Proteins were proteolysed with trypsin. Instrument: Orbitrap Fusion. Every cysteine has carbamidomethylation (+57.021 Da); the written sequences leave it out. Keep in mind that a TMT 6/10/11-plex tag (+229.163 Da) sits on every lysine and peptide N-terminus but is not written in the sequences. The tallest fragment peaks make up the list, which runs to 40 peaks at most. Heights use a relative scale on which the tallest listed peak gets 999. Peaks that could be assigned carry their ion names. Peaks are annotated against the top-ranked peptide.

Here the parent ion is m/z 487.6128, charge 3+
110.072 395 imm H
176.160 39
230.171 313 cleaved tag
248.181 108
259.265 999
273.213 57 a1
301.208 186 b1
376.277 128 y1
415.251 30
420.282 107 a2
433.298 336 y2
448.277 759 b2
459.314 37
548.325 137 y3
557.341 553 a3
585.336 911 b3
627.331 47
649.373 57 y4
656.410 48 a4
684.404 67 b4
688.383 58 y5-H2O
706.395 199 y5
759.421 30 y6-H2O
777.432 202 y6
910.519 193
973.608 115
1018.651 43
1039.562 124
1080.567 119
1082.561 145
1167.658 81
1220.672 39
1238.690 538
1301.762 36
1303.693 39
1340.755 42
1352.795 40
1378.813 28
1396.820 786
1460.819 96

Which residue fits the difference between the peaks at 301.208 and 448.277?
For a gap of 147.069, the match is phenylalanine (F), with residue mass 147.068.

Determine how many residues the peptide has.
Number of residues: 10.

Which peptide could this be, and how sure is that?
- AFHVAGTN[+0.9840]GK [99%]

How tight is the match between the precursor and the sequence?
That is an error of -1.6 ppm, since the calculated m/z is 487.6136.

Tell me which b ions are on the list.
b1, b2, b3 and b4.